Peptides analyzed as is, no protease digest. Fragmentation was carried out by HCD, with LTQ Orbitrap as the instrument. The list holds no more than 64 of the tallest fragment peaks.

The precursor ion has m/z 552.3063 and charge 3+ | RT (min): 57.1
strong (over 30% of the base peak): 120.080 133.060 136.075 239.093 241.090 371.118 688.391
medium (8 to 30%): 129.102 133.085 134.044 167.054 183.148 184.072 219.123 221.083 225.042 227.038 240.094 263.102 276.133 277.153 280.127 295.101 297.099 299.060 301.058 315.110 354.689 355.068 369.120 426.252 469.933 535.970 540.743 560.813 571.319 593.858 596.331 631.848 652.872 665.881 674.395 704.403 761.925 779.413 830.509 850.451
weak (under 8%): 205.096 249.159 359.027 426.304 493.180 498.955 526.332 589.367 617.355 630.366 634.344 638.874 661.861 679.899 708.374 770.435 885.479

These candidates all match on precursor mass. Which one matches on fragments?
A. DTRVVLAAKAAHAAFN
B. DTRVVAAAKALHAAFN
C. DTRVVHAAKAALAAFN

The answer is C, DTRVVHAAKAALAAFN.

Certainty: very high
Annotated peaks: 133.060 -> y1, 120.080 -> imm F, 688.391 -> b14^2+, 652.872 -> b13^2+, 280.127 -> y2, 850.451 -> b8, 560.813 -> b11^2+, 571.319 -> b5, 263.102 -> y2-17, 761.925 -> b15^2+, 779.413 -> b7, 354.689 -> b6^2+, 277.153 -> b5-18^2+, 617.355 -> b12^2+, 770.435 -> y15^2+, 708.374 -> b6